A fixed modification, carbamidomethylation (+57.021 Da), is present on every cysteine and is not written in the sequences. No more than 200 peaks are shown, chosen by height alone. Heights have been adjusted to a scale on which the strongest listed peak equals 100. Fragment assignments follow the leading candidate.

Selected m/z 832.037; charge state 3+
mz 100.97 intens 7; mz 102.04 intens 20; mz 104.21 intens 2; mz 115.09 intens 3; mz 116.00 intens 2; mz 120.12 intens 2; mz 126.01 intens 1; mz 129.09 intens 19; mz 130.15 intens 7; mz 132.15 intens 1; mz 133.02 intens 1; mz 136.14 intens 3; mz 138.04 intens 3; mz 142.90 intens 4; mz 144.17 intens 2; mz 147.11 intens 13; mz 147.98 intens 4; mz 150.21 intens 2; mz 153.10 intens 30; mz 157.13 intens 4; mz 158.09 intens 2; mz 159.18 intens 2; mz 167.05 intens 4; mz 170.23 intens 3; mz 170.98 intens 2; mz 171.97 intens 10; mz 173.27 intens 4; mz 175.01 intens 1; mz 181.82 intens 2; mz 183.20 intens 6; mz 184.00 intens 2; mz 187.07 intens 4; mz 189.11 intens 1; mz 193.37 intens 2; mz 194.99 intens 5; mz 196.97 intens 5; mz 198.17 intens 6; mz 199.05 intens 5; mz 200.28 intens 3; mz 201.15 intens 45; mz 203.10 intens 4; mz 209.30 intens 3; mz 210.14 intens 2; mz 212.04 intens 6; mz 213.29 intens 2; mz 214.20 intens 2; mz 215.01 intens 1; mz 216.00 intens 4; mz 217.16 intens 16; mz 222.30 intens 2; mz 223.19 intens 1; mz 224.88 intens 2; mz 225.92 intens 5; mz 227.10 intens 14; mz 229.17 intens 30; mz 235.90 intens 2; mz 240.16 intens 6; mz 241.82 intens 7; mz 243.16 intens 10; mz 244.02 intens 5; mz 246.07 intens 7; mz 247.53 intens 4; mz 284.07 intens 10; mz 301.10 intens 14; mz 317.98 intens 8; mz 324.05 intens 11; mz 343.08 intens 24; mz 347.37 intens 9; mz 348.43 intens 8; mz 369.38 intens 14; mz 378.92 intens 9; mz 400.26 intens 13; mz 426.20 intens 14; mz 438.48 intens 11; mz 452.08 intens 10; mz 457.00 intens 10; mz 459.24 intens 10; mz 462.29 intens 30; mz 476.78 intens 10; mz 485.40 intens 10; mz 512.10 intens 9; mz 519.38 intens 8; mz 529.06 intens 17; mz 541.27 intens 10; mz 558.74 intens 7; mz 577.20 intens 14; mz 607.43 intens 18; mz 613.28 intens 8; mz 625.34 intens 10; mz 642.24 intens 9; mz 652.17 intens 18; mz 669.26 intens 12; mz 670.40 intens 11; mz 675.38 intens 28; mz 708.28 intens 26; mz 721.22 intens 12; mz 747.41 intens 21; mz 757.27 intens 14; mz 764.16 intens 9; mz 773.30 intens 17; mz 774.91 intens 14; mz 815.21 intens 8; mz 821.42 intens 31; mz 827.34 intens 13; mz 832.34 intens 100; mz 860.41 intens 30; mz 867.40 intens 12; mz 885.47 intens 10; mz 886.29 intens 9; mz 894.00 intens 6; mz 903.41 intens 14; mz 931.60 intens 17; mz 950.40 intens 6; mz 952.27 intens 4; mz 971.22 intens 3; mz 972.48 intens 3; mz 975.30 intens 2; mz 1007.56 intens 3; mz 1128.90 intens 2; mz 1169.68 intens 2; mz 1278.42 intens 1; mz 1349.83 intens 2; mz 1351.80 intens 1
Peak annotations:
ion	m/z
y1+	147.11
y3+	347.37
y4+	462.29
y5+	577.20
y6+	708.28
y7+	821.42
y9+	1007.56
y12++	675.38
b3+	301.10
b8+	903.41
b14++	773.30
b16++	894.00
y1-H2O+	129.09
y2-NH3+	243.16
b2-NH3+	227.10
b3-NH3+	284.07
b5-NH3+	541.27
b6-H2O+	669.26
b7-NH3+	757.27
Peptide: QDGEKESELEPMNGEIMDDSLK (0.99)
Elemental formula: C101H164N26O43S2
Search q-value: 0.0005
Residues whose order the peaks leave open: Q1-G3, E4-E8, L9-E10, P11-N13, S20-L21

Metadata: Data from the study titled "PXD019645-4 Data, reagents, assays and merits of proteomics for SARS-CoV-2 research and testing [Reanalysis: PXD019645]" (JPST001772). Proteins were proteolysed with trypsin. Spectrometer: Orbitrap Fusion Lumos. Fragment m/z values are accurate only to about 0.5.